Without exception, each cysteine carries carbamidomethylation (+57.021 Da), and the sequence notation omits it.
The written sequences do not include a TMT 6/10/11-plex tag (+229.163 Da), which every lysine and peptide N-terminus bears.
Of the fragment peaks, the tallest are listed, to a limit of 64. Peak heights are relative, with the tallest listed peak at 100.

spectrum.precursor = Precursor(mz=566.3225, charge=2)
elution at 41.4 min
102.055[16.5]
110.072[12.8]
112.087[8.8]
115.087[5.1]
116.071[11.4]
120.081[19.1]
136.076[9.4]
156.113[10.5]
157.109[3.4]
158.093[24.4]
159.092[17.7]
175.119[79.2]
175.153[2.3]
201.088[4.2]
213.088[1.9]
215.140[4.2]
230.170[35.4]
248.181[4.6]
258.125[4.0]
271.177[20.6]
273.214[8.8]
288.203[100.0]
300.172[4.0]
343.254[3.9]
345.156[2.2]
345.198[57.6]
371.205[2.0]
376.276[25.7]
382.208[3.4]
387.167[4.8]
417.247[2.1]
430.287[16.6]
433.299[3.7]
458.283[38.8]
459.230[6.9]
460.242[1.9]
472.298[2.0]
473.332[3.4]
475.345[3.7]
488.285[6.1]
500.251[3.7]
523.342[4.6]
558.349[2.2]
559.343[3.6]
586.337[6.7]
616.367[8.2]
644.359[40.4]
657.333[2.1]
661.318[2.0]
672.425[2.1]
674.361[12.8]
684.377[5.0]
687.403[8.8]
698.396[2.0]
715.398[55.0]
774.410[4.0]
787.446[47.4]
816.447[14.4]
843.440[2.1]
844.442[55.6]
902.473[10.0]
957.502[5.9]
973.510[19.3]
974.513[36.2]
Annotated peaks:
| m/z | ion |
|---|---|
| 175.119 | y1 |
| 288.203 | y2 |
| 417.247 | y3 |
| 488.285 | y4 |
| 674.361 | y5 |
| 787.446 | y6 |
| 345.198 | b1 |
| 458.283 | b2 |
| 644.359 | b3 |
| 715.398 | b4 |
| 844.442 | b5 |
| 157.109 | y1-H2O |
| 158.093 | y1-NH3 |
| 271.177 | y2-NH3 |
| 657.333 | y5-NH3 |
| 430.287 | a2 |
| 616.367 | a3 |
| 687.403 | a4 |
| 816.447 | a5 |
| 201.088 | internal AE |
| 258.125 | internal WA |
| 300.172 | internal IW |
| 387.167 | internal WAE |
| 500.251 | internal IWAE |
| 102.055 | imm(E) |
| 112.087 | imm(R-NH3) |
| 159.092 | imm(W) |
| 230.170 | intact tag |
Proposed peptide: DIWAELR (99%)
Formula: C49[13C]4H83N12[15N]O14
Monoisotopic mass: 1130.6287 Da
Bond coverage: 6 of 6
Residues the ladder does not order: none

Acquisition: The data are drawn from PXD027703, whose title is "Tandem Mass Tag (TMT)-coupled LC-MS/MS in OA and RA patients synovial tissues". The material is from Homo sapiens. Recorded for this sample: run type: fraction series; material: synovial tissue; mixed groups: rheumatoid arthritis pools and osteoarthritis pools; extract: high pH reversed-phase peptide fraction. Proteins were subjected to digestion with trypsin. Fragment spectra were generated by HCD and measured on Q Exactive.